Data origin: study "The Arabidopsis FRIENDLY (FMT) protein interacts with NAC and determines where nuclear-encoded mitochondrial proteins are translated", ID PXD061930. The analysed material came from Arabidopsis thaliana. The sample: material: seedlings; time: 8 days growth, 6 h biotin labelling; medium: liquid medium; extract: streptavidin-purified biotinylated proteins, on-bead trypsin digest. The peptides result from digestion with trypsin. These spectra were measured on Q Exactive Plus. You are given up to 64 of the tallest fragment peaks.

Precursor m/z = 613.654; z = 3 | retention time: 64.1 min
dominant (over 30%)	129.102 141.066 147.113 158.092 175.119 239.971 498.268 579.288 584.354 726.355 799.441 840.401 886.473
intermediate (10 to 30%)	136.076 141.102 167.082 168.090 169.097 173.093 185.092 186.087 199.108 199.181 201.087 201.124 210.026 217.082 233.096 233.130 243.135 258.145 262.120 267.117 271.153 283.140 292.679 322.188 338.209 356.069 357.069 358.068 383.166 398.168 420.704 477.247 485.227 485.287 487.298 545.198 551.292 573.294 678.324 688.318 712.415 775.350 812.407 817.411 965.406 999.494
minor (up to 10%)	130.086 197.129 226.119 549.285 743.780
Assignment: HGTSPVFNISSGAPPSRK
Match confidence: 0.99
Mods: none; Elemental formula: C80H127N25O25; Intensity explained: 41%; Backbone bonds with an ion: 10 of 17
Fragment matches:
  886.473 y9
  840.401 b8
  584.354 y5
  579.288 b6
  129.102 y1-H2O
  799.441 y8
  147.113 y1
  726.355 b7
  292.679 y5++
  712.415 y7
  812.407 a8
  420.704 b8++
  551.292 a6
  487.298 y4
  383.166 b4
  477.247 b9++
  130.086 y1-NH3
  226.119 int. GAP